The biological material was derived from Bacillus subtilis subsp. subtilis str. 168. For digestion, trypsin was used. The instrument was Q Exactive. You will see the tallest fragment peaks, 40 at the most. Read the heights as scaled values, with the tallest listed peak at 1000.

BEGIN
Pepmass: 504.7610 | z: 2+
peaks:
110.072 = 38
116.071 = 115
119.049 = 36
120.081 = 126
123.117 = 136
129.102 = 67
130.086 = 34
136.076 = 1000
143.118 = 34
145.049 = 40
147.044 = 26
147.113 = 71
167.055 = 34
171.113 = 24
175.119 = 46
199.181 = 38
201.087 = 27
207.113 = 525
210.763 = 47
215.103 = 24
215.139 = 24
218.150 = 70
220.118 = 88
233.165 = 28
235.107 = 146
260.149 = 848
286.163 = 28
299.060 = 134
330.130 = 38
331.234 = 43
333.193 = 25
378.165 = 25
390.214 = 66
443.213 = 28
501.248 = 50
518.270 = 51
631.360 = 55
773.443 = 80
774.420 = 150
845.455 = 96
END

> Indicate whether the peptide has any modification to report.
Yes, the peptide is modified: methylation on E3.

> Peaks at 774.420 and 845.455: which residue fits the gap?
The match is alanine (A): gap 71.035, residue mass 71.037.

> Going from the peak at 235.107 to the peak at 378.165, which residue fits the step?
They sit 143.058 apart, and that matches glutamate (E) with methylation (residue mass 143.058).

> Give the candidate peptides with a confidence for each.
* YAE(+14.02)LQGWK (probable, 90%)

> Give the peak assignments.
129.102 y(1)-H2O
130.086 y(1)-NH3
136.076 imm. Y
147.113 y(1)
207.113 a(2)
215.103 internal AE(+14.02)
235.107 b(2)
333.193 y(2)
378.165 b(3)
390.214 y(3)
501.248 y(4)-NH3
518.270 y(4)
631.360 y(5)
774.420 y(6)
845.455 y(7)

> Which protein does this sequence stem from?
Peptide chain release factor 1 (prfA, P45872), residues 137 to 144.

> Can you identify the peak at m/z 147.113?
m/z 147.113 is y(1): the last residue (K), charge 1+.

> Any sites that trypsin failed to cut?
The peptide contains none.

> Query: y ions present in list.
y1, y2, y3, y4, y5, y6 and y7.